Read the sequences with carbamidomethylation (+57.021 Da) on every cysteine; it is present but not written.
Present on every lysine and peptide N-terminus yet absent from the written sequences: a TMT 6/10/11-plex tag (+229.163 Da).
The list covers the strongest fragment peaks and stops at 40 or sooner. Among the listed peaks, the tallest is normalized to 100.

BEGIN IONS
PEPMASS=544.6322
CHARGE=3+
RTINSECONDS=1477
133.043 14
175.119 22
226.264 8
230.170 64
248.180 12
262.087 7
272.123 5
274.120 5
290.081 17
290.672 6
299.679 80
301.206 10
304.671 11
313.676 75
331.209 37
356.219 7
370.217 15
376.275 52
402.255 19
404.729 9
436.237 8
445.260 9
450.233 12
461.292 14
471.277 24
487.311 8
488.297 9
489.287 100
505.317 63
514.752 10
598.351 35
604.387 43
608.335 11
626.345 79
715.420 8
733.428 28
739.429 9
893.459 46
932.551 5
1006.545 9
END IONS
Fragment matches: 489.287 b3 | 626.345 b4 | 313.676 b4^2+ | 230.170 intact tag | 505.317 y2 | 376.275 y1 | 893.459 y5 | 604.387 y3 | 598.351 a4 | 733.428 y4 | 471.277 b3-H2O | 402.255 b2 | 290.081 internal CE | 370.217 b5^2+ | 461.292 a3 | 133.043 immonium C(cam) | 450.233 b6^2+ | 304.671 b4-H2O^2+ | 608.335 b4-H2O | 301.206 b1 | 514.752 b7^2+ | 1006.545 y6 | 739.429 b5 | 487.311 y2-H2O | 715.420 y4-H2O | 262.087 internal CE-CO | 274.120 internal IC
Leading candidate: ATSHICEVEK
P(correct): 0.99
Next best: -
Modifications: only the fixed ones | Calculated mass: 1630.8754 Da | Precursor error: -0.4 ppm | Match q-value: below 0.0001 | Source protein: CAP-Gly domain-containing linker protein 2 (CLIP2, Q9UDT6) | Protein positions: 385-394

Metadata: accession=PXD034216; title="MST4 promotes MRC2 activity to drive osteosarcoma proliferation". Taxon: Homo sapiens. Sample conditions: strain: SaOS-2; material: osteosarcoma cells; tmt mix: MST4 overexpression and empty vector control, three replicates each. The protein sample was treated with trypsin for digestion. Fragmentation by HCD; spectra measured on Orbitrap Fusion.